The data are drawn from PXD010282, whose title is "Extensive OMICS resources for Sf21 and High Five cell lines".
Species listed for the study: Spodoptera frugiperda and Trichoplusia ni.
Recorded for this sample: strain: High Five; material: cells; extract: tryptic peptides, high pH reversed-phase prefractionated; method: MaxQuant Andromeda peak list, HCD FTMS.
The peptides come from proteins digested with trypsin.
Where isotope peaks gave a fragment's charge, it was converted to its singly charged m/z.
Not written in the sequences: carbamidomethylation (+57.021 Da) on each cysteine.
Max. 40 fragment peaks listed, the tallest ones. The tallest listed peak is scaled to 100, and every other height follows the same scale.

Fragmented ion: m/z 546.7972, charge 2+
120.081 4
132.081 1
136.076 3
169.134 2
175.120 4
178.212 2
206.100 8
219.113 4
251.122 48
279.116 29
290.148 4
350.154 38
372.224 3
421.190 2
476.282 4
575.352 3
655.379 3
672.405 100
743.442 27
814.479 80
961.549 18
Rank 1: MFAAPVSLTR (0.99)
Elemental formula: C49H81N13O13S
Mass error: +0.1 ppm
Cleavages seen: 7 of 9
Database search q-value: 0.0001
Species: Trichoplusia ni
Precursor neutral mass: 1091.580 Da
Stretches of unproven order: S7-T9
Identified fragments: 120.081 imm F, 175.120 y1, 219.113 internal FA, 251.122 a2, 279.116 b2, 290.148 internal FAA, 350.154 b3, 372.224 y7 2+, 421.190 b4, 476.282 y4, 575.352 y5, 655.379 y6-NH3, 672.405 y6, 743.442 y7, 814.479 y8, 961.549 y9